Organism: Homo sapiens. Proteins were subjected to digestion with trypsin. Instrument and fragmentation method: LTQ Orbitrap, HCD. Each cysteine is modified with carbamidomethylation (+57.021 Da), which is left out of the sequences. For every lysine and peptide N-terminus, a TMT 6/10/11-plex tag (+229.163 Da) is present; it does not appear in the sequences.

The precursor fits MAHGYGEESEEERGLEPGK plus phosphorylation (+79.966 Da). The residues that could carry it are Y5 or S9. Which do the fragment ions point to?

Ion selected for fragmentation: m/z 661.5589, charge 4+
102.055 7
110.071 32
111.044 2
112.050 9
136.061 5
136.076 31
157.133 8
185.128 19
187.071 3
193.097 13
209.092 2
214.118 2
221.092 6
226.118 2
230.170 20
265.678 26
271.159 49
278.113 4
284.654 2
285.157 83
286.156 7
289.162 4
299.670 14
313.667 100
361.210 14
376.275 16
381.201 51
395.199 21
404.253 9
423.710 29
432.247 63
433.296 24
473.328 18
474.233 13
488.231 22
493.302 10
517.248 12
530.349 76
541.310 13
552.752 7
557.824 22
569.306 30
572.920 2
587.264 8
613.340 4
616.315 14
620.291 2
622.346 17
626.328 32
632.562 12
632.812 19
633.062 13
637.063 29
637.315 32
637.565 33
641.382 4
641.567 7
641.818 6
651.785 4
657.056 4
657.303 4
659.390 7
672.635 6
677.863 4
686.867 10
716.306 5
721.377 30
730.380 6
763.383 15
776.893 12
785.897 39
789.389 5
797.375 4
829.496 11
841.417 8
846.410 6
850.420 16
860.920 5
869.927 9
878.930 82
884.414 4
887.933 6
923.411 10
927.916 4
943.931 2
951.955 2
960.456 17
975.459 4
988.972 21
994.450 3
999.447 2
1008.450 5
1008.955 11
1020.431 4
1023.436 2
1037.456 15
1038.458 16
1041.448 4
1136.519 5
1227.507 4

Placement on S9 fits b5 2+ at 395.199, b6 2+ at 423.710 and b7 2+ at 488.231; placement on Y5 does not. The modified residue is S9: MAHGYGEES[Phospho]EEERGLEPGK.

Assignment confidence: 99%
Matched peaks: 102.055 immonium E | 110.071 immonium H | 136.076 immonium Y | 187.071 internal-GE | 193.097 internal-GY-CO | 221.092 internal-GY | 230.170 cleaved tag | 265.678 y3 2+ | 278.113 internal-GYG | 285.157 b3 2+ | 313.667 b4 2+ | 361.210 b1 | 376.275 y1 | 395.199 b5 2+ | 404.253 a2 | 423.710 b6 2+ | 432.247 b2 | 433.296 y2 | 488.231 b7 2+ | 493.302 y7 2+ | 530.349 y3 | 541.310 a3 | 552.752 b8 2+ | 557.824 y8 2+ | 569.306 b3 | 587.264 b9-H3PO4 2+ | 613.340 y9-H2O 2+ | 622.346 y9 2+ | 626.328 b4 | 637.063 parent-H3PO4 4+ | 637.315 parent-H3PO4 4+ M+1 | 637.565 parent-H3PO4 4+ M+2 | 641.382 y4-H2O | 651.785 b10-H3PO4 2+ | 657.056 parent-H2O 4+ | 657.303 parent-NH3 4+ | 659.390 y4 | 677.863 y10-H2O 2+ | 686.867 y10 2+ | 716.306 b11-H3PO4 2+ | 721.377 y11-H3PO4 2+ | 785.897 y12-H3PO4 2+ | 789.389 b5 | 829.496 y6 | 846.410 b6 | 850.420 y13-H3PO4 2+ | 878.930 y14-H3PO4 2+ | 927.916 y14 2+ | 943.931 b15-H3PO4 2+ | 960.456 y15-H3PO4 2+ | 975.459 b7 | 988.972 y16-H3PO4 2+ | 1008.450 b16-H3PO4 2+ | 1008.955 b16-H3PO4 2+ M+1